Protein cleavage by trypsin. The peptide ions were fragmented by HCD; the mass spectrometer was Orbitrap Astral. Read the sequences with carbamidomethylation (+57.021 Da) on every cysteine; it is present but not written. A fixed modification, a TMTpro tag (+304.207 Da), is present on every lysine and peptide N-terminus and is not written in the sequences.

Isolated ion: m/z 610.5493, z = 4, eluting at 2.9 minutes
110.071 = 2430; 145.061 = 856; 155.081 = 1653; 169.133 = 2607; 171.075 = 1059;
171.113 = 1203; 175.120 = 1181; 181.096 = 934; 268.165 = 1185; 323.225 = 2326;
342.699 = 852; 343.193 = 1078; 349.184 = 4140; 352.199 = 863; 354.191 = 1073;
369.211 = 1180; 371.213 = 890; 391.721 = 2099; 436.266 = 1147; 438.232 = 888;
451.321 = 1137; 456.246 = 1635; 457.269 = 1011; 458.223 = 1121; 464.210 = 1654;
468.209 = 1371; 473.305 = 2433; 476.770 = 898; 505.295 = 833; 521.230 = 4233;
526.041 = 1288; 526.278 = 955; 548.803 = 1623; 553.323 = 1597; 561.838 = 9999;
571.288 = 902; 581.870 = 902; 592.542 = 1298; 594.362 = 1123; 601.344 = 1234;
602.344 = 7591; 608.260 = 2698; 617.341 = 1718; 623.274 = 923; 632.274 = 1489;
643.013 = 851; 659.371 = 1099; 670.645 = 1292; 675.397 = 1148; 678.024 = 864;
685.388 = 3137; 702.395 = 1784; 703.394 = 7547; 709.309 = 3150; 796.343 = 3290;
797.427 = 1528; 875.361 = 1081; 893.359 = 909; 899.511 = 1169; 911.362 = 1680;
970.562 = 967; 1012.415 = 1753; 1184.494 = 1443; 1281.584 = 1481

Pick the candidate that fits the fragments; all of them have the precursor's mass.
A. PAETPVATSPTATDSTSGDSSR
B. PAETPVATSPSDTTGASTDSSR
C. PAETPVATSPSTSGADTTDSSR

PAETPVATSPTATDSTSGDSSR, option A. For the b and y ions, the match counts are 15 for A, 9 for B and 9 for C.

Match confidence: high
Peaks accounted for:
ion	m/z
internal-SG	145.06
internal-VA	171.11
y1	175.12
internal-PVA	268.17
y3	349.18
internal-TPVA	369.21
internal-PVATS	456.25
y4	464.21
b2	473.31
y5	521.23
b3	602.34
y6	608.26
y13-H2O^2	632.27
a4	675.40
b4-H2O	685.39
b4	703.39
y7	709.31
y8	796.34
y9-H2O	893.36
b6	899.51
y9	911.36
b7	970.56
y10	1012.42
y12	1184.49